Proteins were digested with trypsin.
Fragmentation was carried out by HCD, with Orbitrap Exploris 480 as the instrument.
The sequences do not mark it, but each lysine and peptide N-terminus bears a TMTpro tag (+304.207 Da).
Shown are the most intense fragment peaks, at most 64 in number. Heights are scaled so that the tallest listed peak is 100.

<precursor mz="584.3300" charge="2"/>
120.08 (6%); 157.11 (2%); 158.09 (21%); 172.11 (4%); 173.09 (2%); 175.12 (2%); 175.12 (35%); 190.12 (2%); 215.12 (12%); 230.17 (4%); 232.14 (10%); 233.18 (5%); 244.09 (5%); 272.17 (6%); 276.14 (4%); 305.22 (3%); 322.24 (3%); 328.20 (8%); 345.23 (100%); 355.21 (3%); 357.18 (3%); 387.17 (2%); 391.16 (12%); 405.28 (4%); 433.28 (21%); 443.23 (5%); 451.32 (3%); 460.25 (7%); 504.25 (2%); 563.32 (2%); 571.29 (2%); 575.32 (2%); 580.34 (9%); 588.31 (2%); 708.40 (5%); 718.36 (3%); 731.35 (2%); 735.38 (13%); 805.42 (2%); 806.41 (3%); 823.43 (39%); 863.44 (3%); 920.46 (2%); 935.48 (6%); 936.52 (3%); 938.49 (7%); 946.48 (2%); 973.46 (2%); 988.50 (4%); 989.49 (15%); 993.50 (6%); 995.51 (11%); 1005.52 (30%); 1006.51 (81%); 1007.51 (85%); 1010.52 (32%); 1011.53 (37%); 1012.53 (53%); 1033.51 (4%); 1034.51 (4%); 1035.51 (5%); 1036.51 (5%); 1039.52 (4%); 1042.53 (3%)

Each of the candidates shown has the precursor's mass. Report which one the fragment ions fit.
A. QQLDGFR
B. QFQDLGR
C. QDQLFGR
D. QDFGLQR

QFQDLGR, listed as B. Matched fragment ions of the b and y series: 3 for A, 11 for B, 5 for C and 3 for D.

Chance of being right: 99%
Assignments: [(120.08, "Imm-F"), (157.11, "y1-H2O"), (158.09, "y1-NH3"), (175.12, "y1"), (215.12, "y2-NH3"), (232.14, "y2"), (244.09, "int QD"), (276.14, "int FQ"), (305.22, "tag ion"), (328.20, "y3-NH3"), (345.23, "y3"), (357.18, "int QDL"), (391.16, "int FQD"), (405.28, "a1"), (433.28, "b1"), (443.23, "y4-NH3"), (460.25, "y4"), (504.25, "int FQDL"), (563.32, "b2-NH3"), (571.29, "y5-NH3"), (575.32, "precursor-H2O 2+"), (580.34, "b2"), (588.31, "y5"), (708.40, "b3"), (718.36, "y6-NH3"), (735.38, "y6"), (805.42, "b4-H2O"), (806.41, "b4-NH3"), (823.43, "b4"), (936.52, "b5")]